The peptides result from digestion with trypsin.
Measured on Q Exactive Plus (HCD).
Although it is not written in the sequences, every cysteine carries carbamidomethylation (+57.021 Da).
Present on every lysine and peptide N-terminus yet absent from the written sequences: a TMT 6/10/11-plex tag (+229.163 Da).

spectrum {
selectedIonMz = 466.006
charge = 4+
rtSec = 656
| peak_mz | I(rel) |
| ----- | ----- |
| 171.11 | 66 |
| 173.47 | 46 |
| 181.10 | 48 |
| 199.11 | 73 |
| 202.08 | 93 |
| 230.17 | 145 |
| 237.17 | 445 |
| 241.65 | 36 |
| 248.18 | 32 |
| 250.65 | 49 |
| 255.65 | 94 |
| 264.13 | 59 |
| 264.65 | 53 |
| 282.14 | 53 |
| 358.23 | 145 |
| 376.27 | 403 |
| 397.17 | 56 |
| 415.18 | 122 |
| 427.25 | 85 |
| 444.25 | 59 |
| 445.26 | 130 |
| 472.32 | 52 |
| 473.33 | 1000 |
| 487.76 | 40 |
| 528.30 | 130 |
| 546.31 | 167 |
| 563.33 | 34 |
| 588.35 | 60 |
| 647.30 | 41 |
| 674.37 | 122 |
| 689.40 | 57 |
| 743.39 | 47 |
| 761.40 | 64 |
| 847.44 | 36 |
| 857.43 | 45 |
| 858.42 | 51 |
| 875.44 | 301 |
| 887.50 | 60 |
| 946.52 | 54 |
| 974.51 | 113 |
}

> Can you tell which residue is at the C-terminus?
K = lysine.

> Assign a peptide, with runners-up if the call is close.
QSTQSNVPTTDPK
Chance of being right: 99%

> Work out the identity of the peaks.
{"376.27": "y1", "473.33": "y2", "237.17": "y2^2", "588.35": "y3", "689.40": "y4", "887.50": "y6", "444.25": "y6^2", "358.23": "b1", "445.26": "b2", "546.31": "b3", "674.37": "b4", "761.40": "b5", "875.44": "b6", "974.51": "b7", "427.25": "b2-H2O", "528.30": "b3-H2O", "743.39": "b5-H2O", "857.43": "b6-H2O", "858.42": "b6-NH3", "847.44": "a6", "946.52": "a7", "171.11": "int(PT-CO)", "181.10": "int(PT-H2O)", "199.11": "int(PT)", "202.08": "int(SN)", "415.18": "int(PTTD)", "230.17": "tag ion"}

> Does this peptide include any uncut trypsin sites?
None present.

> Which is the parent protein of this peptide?
ATP synthase subunit 4 (CTHT_0003360, G0RZL3, Chaetomium thermophilum), residues 36 to 48.

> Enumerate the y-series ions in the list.
y1, y2, y3, y4 and y6.

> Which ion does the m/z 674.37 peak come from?
The peak at m/z 674.37 is the ion b4, which here means the first 4 residues (QSTQ), charge 1+.